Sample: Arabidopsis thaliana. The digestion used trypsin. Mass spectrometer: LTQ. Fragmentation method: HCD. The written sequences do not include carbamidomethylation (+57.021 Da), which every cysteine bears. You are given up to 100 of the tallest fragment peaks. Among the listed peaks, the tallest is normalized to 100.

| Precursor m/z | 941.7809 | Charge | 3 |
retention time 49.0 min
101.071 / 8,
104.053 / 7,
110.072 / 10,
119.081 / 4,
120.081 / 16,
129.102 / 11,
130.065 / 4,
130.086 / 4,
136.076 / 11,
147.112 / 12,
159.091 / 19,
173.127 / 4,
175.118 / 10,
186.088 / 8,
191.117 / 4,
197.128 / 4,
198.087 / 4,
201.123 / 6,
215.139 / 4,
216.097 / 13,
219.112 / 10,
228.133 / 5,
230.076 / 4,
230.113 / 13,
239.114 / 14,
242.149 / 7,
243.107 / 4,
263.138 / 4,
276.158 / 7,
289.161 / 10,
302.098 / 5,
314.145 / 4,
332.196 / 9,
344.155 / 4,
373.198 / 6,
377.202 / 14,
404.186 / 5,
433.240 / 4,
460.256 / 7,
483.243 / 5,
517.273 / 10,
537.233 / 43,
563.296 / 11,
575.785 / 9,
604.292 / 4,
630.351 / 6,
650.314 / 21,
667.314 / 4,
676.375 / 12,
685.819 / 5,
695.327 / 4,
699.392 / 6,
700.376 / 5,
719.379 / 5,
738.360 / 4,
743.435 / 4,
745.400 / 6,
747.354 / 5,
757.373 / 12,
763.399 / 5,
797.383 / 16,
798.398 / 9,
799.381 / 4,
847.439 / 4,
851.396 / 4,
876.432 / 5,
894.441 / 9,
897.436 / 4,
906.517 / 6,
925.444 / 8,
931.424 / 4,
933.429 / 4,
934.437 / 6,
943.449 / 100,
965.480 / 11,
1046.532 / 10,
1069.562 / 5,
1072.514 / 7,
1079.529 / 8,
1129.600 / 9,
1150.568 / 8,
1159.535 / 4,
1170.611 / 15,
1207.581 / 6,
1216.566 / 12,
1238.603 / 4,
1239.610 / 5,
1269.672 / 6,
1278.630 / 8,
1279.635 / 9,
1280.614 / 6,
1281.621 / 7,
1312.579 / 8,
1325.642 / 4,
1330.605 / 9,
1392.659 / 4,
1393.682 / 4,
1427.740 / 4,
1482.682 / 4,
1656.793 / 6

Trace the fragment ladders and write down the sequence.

The precursor ion (m/z 941.7809, charge 3+) has a neutral mass of 2822.321 Da.

The y series is read from the C-terminus and starts from water plus a proton (19.018):
y1 147.112: +128.094 = K
y2 276.158: +129.046 = E
y3 377.202: +101.044 = T
y4 537.233: +160.031 = C(+57.02)
y5 650.314: +113.081 = L/I
y6 797.383: +147.069 = F
y8 1072.514: +275.131 = possibly F + Q, or K + M(+15.99) (order not shown)
y9 1159.535: +87.021 = S
y10 1216.566: +57.031 = G
y11 1330.605: +114.039 = N
Whole peptide (MH+) minus the last y ion: 1492.72 = a stretch of undetermined residues

b ladder, starting at 1.007 for a proton, read from the N-terminus:
b2 239.114: +238.107 = possibly H + T (order not shown)
b? 563.296: +324.182 = a stretch of undetermined residues
b? 676.375: +113.079 = L/I
b? 763.399: +87.024 = S
b? 894.441: +131.042 = M
b? 965.480: +71.039 = A
b? 1079.529: +114.049 = N
b? 1150.568: +71.039 = A
b? 1207.581: +57.013 = G
b? 1278.630: +71.049 = A
b? 1392.659: +114.029 = N

b 1392.659 plus y 1330.605 differs from the neutral mass plus two protons by 101.07 = T

That gives {238.107}{324.182}LSMANAGANTNGS{275.131}FLCTEK; these steps do not settle the rest. L is written for L/I.

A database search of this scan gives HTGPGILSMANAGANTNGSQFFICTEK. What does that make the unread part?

HT accounts for the 238.107 gap (calc. 238.107).
GPGI accounts for the 324.182 gap (calc. 324.180).
QF accounts for the 275.131 gap (calc. 275.127).
Peptide mass: 2822.312 Da (calculated).

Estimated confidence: very high
Peak assignments:
- 101.07: immonium Q
- 104.05: immonium M
- 110.07: immonium H
- 120.08: immonium F
- 129.10: y1-H2O
- 130.09: y1-NH3
- 147.11: y1
- 239.11: b2
- 243.11: int(NAG)
- 276.16: y2
- 314.15: int(ANAG)
- 344.16: int(GANT)
- 373.20: b8-H2O^2+
- 377.20: y3
- 483.24: b10^2+
- 537.23: y4
- 563.30: b6
- 575.79: b12^2+
- 604.29: b13^2+
- 650.31: y5
- 676.38: b7
- 738.36: b16-H2O^2+
- 745.40: b8-H2O
- 747.35: b16^2+
- 763.40: b8
- 797.38: y6
- 876.43: b9-H2O
- 894.44: b9
- 931.42: b20-H2O^2+
- 965.48: b10
- 1072.51: y8
- 1079.53: b11
- 1150.57: b12
- 1159.54: y9
- 1207.58: b13
- 1216.57: y10
- 1278.63: b14
- 1279.64: b14 isotope
- 1312.58: y11-H2O
- 1330.61: y11
- 1392.66: b15